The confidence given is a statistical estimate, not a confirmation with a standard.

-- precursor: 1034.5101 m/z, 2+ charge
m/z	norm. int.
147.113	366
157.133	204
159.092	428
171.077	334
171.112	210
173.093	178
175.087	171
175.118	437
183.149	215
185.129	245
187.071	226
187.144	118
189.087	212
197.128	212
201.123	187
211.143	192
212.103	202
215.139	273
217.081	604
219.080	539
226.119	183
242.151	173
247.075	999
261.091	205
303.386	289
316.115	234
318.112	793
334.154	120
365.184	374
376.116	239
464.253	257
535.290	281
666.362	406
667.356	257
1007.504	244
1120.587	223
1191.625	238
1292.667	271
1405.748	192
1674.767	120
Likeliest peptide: SEMEDALTAITEELAVSMK, probability 99%
Modified residues: none
Chemical formula: C86H146N20O34S2
Monoisotopic mass: 2066.9752 Da
Mass error: +14.7 ppm
Bonds covered: 10 of 18
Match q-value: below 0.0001
Protein match: Neurofilament medium polypeptide (NEFM, A0ABI7YX24)
Position in protein: 468-486
Annotation: y1 147.113, a2 189.087, b2 217.081, int EDA 316.115, y3 365.184, int MED 376.116, y4 464.253, y5 535.290, y9 1007.504, y10 1120.587, y11 1191.625, y12 1292.667, y13 1405.748

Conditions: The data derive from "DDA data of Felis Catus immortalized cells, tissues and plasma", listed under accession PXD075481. This one is from Felis catus. Experimental condition: material: brain tissue; health: healthy. Protease used: trypsin. Measured on Q Exactive HF (HCD).